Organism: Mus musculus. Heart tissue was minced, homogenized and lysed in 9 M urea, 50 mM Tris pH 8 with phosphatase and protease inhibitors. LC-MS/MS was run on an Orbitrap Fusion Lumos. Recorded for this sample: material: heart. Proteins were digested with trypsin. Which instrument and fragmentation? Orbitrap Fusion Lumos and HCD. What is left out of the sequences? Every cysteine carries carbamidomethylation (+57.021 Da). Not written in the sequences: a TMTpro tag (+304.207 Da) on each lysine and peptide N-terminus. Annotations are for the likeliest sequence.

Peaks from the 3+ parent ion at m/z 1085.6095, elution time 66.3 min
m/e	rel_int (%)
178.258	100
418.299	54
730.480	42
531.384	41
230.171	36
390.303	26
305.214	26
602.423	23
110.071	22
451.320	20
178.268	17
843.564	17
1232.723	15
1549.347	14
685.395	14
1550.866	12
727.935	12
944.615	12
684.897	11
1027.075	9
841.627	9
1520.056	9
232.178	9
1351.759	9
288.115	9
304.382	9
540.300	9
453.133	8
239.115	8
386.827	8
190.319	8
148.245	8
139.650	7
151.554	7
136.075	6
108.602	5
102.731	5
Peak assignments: 451.320 is y1; 418.299 is b1; 531.384 is b2; 602.423 is b3; 730.480 is b4; 843.564 is b5; 944.615 is b6; 684.897 is b10 2+; 1351.759 is b10-NH3; 390.303 is a1; 110.071 is H immonium; 305.214 is intact tag; 685.395 is b10 2+ iso1
Proposed sequence: ILAQITGTEHLTESENDNTKK, probability 90%
Calculated monoisotopic mass: 3253.7976 Da; Precursor error: +2.8 ppm; Intensity explained: 48%; Bonds covered: 8 of 20; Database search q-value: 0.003; Precursor neutral mass: 3253.807 Da